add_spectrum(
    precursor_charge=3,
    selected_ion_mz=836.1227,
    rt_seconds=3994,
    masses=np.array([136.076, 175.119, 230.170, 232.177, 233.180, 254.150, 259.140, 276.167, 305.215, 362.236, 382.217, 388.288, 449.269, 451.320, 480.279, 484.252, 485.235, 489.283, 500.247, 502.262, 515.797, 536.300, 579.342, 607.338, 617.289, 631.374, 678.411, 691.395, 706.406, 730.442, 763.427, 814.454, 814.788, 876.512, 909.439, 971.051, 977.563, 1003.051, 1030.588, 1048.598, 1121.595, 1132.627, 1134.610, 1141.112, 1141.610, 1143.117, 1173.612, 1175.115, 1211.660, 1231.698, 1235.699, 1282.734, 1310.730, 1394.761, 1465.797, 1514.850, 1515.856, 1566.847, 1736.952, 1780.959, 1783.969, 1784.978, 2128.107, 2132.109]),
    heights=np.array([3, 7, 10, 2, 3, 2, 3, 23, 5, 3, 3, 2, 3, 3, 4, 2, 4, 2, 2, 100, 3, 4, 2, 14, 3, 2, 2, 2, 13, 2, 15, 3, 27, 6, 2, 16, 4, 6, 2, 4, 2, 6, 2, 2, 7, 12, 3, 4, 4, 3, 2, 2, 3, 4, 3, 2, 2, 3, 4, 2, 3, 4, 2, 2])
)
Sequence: [TMTpro]-GSSAVGLTAYVM[Oxidation]K[TMTpro]DPETR, probability 99%
Elemental formula: C96[13C]14H182N24[15N]4O35S; Calculated monoisotopic mass: 2505.3394 Da; Share of listed intensity explained: 73%; Bonds covered: 15 of 17; Source protein: DNA replication licensing factor MCM4 (MCM4, P33991); Residues: 537-554; Neutral mass: 2505.346 Da; Order not fixed by the main ion series: M12-K13, P15-E16
Fragment annotation: 502.262 y4, 814.788 p-CH4SO(3+), 276.167 y2, 763.427 b6, 607.338 b4, 706.406 b5, 175.119 y1, 1003.051 b14(2+), 876.512 b7, 1132.627 y7-CH4SO, 305.215 whole tag, 1211.660 b10, 1048.598 b9, 1736.952 y13-CH4SO, 977.563 b8, 1394.761 y9-CH4SO, 485.235 y4-NH3, 536.300 b3, 1231.698 y8-CH4SO, 136.076 imm(Y), 1465.797 y10-CH4SO, 1566.847 y11-CH4SO, 1310.730 b11, 259.140 y2-NH3, 617.289 y5, 362.236 b1, 449.269 b2, 579.342 a4, 678.411 a5, 2128.107 y17-NH3, 1030.588 b9-H2O, 1282.734 a11, 484.252 y4-H2O

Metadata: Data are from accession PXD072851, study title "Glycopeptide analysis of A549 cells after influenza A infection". The sample: organism: Homo sapiens; influenza A virus; strain: A549; material: cells; fraction: F14. Digestion protease: trypsin. Fragmentation used: HCD.